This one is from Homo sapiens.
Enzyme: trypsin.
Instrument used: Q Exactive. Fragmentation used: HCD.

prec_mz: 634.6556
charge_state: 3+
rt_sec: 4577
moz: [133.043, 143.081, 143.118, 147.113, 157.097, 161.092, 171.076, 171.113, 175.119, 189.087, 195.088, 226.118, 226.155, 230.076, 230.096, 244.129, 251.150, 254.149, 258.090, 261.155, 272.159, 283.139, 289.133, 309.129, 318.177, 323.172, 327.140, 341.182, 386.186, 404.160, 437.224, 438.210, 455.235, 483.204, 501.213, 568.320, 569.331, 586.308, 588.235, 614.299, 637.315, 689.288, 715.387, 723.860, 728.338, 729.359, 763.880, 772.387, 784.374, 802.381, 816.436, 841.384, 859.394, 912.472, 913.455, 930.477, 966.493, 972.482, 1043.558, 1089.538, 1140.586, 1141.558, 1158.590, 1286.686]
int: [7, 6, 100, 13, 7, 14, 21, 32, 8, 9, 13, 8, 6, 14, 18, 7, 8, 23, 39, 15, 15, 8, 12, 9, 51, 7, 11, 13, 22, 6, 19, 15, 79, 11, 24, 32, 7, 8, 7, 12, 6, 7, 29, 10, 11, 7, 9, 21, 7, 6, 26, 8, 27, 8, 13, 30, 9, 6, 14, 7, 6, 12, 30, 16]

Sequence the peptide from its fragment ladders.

In neutral form, the 3+ precursor at m/z 634.6556 has a mass of 1900.945 Da.

Beginning at water plus a proton (19.018), read the y ions from the C-terminus:
y1 147.113: +128.095 = K
y2 261.155: +114.042 = N
y3 318.177: +57.022 = G
y4 455.235: +137.058 = H
y5 568.320: +113.085 = L/I
y6 715.387: +147.067 = F
y7 816.436: +101.049 = T
y8 930.477: +114.041 = N
y9 1043.558: +113.081 = L/I
y10 1158.590: +115.032 = D
y11 1286.686: +128.096 = K
Gap from the last y ion to MH+: 615.27 = a stretch of undetermined residues

b ions in order from the N-terminus, measured from a proton (1.007):
b2 171.113: +170.106 = a gap that fits A + V, or G + L/I (order open)
b3 272.159: +101.046 = T
b 859.394: +587.235 = a stretch of undetermined residues
b 972.482: +113.088 = L/I

From b 272.159, y 1286.686 and the neutral mass: 344.11 = a stretch of undetermined residues

Combined: [170.106]T[344.11]KDLNTFLHGNK. These steps give only the mass of each gap. Any L could be I.

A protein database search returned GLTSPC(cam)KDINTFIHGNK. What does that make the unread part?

170.106: GL, 170.106 by calculation
344.11: SPC(cam), 344.115 by calculation
The whole peptide comes to 1900.947 Da, against 1900.945 measured.

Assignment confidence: 0.99
Peak labels:
| m/z | ion |
|---|---|
| 143.118 | a2 |
| 455.235 | y4 |
| 318.177 | y3 |
| 258.090 | internal PC(cam) |
| 568.320 | y5 |
| 171.113 | b2 |
| 1158.590 | y10 |
| 930.477 | y8 |
| 715.387 | y6 |
| 859.394 | b8 |
| 816.436 | y7 |
| 501.213 | internal PC(cam)KD |
| 254.149 | b3-H2O |
| 386.186 | internal PC(cam)K |
| 171.076 | internal TS-H2O |
| 772.387 | y13²⁺ |
| 437.224 | y4-H2O |
| 230.096 | internal PC(cam)-CO |
| 1286.686 | y11 |
| 261.155 | y2 |
| 272.159 | b3 |
| 438.210 | y4-NH3 |
| 161.092 | internal TS-CO |
| 1043.558 | y9 |
| 195.088 | internal HG |
| 341.182 | b4-H2O |
| 913.455 | y8-NH3 |
| 147.113 | y1 |
| 289.133 | internal C(cam)K |
| 1141.558 | y10-NH3 |
| 614.299 | internal PC(cam)KDI |
| 728.338 | internal PC(cam)KDIN |
| 723.860 | y12²⁺ |
| 309.129 | internal HGN |
| 189.087 | internal TS |
| 763.880 | y13-NH3²⁺ |
| 841.384 | b8-H2O |
| 251.150 | internal IH |
| 912.472 | y8-H2O |
| 244.129 | y2-NH3 |
| 784.374 | b14-NH3²⁺ |
| 133.043 | imm(C(cam)) |
| 1140.586 | y10-H2O |
| 404.160 | internal C(cam)KD |
| 972.482 | b9 |